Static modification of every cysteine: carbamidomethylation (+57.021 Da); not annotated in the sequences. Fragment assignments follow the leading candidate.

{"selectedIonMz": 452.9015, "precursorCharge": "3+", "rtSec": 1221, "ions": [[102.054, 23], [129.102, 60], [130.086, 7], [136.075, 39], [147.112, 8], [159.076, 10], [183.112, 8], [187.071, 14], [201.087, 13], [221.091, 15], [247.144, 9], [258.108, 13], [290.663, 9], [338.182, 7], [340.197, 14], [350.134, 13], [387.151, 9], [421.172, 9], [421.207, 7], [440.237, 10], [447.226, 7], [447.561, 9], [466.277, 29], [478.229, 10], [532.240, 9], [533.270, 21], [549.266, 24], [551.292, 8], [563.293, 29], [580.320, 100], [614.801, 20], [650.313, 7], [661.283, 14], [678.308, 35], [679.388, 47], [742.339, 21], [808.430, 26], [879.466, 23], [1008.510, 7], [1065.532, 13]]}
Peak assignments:
- 147.112: y1 +K
- 466.277: y3 +YR
- 580.320: y4 +N
- 290.663: y4++
- 679.388: y5 +V
- 340.197: y5++
- 808.430: y6 +E
- 879.466: y7 +A
- 440.237: y7++
- 1008.510: y8 +E
- 1065.532: y9 +G
- 533.270: y9++
- 614.801: y10++ +Y
- 478.229: b4
- 549.266: b5 +A
- 678.308: b6 +E
- 129.102: y1-H2O
- 130.086: y1-NH3
- 563.293: y4-NH3
- 532.240: b5-NH3
- 661.283: b6-NH3
- 650.313: a6
- 447.226: parent-NH3+++
- 159.076: int(GE-CO)
- 187.071: int(GE)
- 201.087: int(EA)
- 221.091: int(YG)
- 258.108: int(GEA)
- 350.134: int(YGE)
- 387.151: int(GEAE)
- 421.172: int(YGEA)
- 102.054: imm. E
- 136.075: imm. Y
- 447.561: parent-NH3+++ 13C
Peptide candidates:
  KYGEAEVNYRK - 99%
PTMs: none
Calculated monoisotopic mass: 1355.6834 Da
Backbone bonds with an ion: 9 of 10
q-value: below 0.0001
Precursor neutral mass: 1355.683 Da
Order not shown by the fragments: Y9-R10

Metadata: Derived from Prevotella intermedia ATCC 25611 = DSM 20706. Experimental condition: strain: ATCC 25611. Protein digestion was performed with trypsin. Run on Orbitrap Fusion Lumos.